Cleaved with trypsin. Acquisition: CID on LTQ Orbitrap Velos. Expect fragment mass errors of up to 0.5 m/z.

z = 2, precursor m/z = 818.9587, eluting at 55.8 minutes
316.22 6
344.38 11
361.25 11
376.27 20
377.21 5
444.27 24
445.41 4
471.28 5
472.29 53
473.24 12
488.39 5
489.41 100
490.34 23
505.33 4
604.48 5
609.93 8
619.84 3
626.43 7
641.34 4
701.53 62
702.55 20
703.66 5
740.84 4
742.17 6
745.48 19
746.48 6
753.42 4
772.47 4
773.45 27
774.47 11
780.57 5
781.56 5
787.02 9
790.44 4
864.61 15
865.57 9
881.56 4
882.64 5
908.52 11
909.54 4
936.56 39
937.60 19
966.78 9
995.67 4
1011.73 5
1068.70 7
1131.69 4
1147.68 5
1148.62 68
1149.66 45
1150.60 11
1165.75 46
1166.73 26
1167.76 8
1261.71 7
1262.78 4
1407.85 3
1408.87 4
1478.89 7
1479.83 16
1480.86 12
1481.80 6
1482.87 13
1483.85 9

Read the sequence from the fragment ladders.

Since the precursor at m/z 818.9587 has charge 2+, its neutral mass is 1635.903 Da.

Stepping through the y ions from the C-terminus, beginning from water plus a proton (19.018):
y1 376.27: +357.25 = K(+229.16)
y2 489.41: +113.14 = L/I
y3 604.48: +115.07 = D
y4 701.53: +97.05 = P
y5 864.61: +163.08 = Y
y6 1011.73: +147.12 = F
y7 1068.70: +56.97 = G
y8 1165.75: +97.05 = P
Subtract the last y ion from the whole peptide (MH+): 471.16 = a mass that would fit E + L/I, or N + Q, after taking off the terminal +229.16

b ladder as read from the N-terminus, with a proton (1.007) as the base:
b? 344.38: +343.37 = tentatively N, or G + G, after taking off the terminal +229.16
b? 472.29: +127.91 = Q
b? 626.43: +154.14 = a mass that would fit G + P
b? 773.45: +147.02 = F
b? 936.56: +163.11 = Y
b? 1148.62: +212.06 = a mass that would fit D + P, or L/I + V
b? 1261.71: +113.09 = L/I
Remainder from the last b ion to MH+ minus water: 357.19 = K(+229.16)

From these steps alone: {343.37}QPGFYPDLK[TMT6plex]. Read L as L or I.

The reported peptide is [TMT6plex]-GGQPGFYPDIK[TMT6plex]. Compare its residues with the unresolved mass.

343.37: [TMT6plex]-GG, 343.206 by calculation
Peptide mass: 1635.903 Da (calculated).

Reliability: 99%
Marked peaks:
376.27 y1
489.41 y2
604.48 y3
701.53 y4
864.61 y5
1011.73 y6
1068.70 y7
1165.75 y8
344.38 b2
472.29 b3
626.43 b5
773.45 b6
936.56 b7
1148.62 b9
1261.71 b10
1147.68 y8-H2O
1131.69 b9-NH3
316.22 a2
444.27 a3
745.48 a6
908.52 a7
377.21 y1 iso1
473.24 b3 iso1
490.34 y2 iso1
702.55 y4 iso1
774.47 b6 iso1
865.57 y5 iso1
937.60 b7 iso1
1149.66 b9 iso1
1166.73 y8 iso1
1262.78 b10 iso1